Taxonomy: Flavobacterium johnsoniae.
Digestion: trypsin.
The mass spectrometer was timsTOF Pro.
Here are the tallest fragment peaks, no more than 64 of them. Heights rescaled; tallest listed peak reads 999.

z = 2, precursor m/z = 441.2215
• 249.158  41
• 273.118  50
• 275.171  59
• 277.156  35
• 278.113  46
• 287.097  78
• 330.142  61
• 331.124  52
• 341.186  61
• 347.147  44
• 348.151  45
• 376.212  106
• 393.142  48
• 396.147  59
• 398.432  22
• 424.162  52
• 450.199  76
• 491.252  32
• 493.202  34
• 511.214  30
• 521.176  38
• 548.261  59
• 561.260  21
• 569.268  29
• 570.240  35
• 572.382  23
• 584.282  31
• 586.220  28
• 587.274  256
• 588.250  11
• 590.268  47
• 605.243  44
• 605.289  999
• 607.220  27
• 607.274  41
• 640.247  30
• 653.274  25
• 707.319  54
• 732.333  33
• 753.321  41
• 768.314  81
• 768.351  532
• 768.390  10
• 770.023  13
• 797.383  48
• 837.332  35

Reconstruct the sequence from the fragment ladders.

Neutral mass 880.428 Da (precursor m/z 441.2215, 2+).

Reading the y ions from the C-terminus, with water plus a proton (19.018) as the start:
y2 275.171: +256.153 = a gap that fits K + Q (order open)
y3 376.212: +101.041 = T
y4 491.252: +115.040 = D
y5 548.261: +57.009 = G
y6 605.289: +57.028 = G
y7 768.351: +163.062 = Y
What remains between the final y ion and the whole peptide (MH+)? 113.08 = L/I

The b ions, taken from the N-terminus, build up from a proton (1.007):
b2 277.156: +276.149 = a gap that fits L/I + Y (order open)
b? 607.274: +330.118 = residues not identified by this step
Step from the last b ion to MH+ less water: 256.15 = a gap that fits K + Q (order open)

These singly charged ions give only part of the sequence: LYGGDT{256.153}. Each L may be isoleucine.

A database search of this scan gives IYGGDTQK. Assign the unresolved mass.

- QK: calculated 256.154, observed 256.153
The whole peptide comes to 880.429 Da, against 880.428 measured.

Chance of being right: 0.99
Peak labels:
ion	m/z
y(2)+	275.171
y(3)+	376.212
y(4)+	491.252
y(5)+	548.261
y(6)+	605.289
y(7)+	768.351
b(2)+	277.156
b(6)+	607.274
y(6)-H2O+	587.274
a(2)+	249.158
int. YGG	278.113
int. GGDT	331.124
int. YGGD	393.142